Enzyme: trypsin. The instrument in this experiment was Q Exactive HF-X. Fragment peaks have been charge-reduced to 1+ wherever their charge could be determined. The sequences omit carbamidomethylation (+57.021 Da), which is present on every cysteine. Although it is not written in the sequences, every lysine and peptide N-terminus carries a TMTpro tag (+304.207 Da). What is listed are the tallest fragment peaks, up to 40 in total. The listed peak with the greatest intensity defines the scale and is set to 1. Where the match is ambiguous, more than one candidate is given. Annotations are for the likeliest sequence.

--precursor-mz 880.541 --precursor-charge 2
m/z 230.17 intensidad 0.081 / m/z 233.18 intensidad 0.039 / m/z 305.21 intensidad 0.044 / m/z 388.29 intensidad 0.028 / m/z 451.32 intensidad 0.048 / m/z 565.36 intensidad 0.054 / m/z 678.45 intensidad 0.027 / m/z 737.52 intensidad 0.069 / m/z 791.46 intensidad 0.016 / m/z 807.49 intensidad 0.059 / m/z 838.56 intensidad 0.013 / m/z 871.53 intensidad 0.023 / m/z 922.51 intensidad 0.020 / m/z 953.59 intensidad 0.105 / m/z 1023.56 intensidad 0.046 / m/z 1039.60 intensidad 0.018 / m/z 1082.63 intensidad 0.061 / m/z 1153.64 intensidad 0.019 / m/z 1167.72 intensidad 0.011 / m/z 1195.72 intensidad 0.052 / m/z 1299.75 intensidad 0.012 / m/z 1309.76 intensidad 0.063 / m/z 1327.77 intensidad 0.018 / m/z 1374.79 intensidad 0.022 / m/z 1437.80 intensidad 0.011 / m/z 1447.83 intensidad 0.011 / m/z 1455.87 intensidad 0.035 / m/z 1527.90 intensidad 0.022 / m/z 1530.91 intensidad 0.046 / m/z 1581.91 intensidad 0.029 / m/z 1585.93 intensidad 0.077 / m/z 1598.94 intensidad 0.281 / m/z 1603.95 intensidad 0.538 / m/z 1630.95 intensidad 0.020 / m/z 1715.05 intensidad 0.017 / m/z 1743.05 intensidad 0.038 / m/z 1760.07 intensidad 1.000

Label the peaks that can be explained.
305.21: cleaved tag
451.32: y1
565.36: y2
678.45: y3
737.52: b1
807.49: y4
838.56: b2
871.53: prec-H2O^2+
922.51: y5
953.59: b3
1023.56: y6
1082.63: b4
1167.72: a5
1195.72: b5
1309.76: b6
1760.07: prec

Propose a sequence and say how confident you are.
KTDEINK
Chance of being right: 0.99
Other candidates: none found

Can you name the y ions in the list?
y1, y2, y3, y4, y5 and y6.

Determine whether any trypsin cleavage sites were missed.
Uncut after K1; total 1.

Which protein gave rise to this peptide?
Sodium/potassium-transporting ATPase subunit beta (ATP1B1, A0A9F3W1V6), residues 217 to 223.